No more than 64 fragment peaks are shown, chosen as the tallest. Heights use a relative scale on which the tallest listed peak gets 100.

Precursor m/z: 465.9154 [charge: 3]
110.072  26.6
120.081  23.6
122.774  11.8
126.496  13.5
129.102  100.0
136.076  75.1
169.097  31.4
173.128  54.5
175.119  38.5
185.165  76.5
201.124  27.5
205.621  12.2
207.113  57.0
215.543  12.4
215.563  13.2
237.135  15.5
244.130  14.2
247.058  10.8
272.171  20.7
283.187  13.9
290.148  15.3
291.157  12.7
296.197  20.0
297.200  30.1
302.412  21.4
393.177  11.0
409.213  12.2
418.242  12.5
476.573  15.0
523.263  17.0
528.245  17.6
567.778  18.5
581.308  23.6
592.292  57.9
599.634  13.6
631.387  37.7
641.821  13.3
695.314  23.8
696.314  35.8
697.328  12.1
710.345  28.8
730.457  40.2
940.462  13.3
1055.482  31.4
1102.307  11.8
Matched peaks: y1 (175.119), y2 (290.148), y3 (418.242), y4 (581.308), y4²⁺ (291.157), y5 (710.345), y7 (940.462), y8 (1055.482), y8²⁺ (528.245), y9²⁺ (592.292), y10²⁺ (641.821), a2 (185.165), imm. Y (136.076)
Best hit: LVKDMVEYKDR
Certainty: 99%
Theoretical neutral mass: 1394.7228 Da | Mass error: +1.1 ppm | Share of listed intensity explained: 35% | Cleavages seen: 9 of 10 | Protein: Afamin (AFM, P43652)

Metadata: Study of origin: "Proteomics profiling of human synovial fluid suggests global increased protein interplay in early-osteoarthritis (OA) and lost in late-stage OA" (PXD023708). The sample material stems from Homo sapiens. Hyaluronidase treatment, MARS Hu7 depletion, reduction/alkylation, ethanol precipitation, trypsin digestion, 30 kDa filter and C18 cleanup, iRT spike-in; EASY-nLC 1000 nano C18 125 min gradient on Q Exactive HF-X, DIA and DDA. Sample conditions: material: synovial fluid; clinical group: knee osteoarthritis. Enzyme: trypsin. Setup: Q Exactive HF-X, HCD.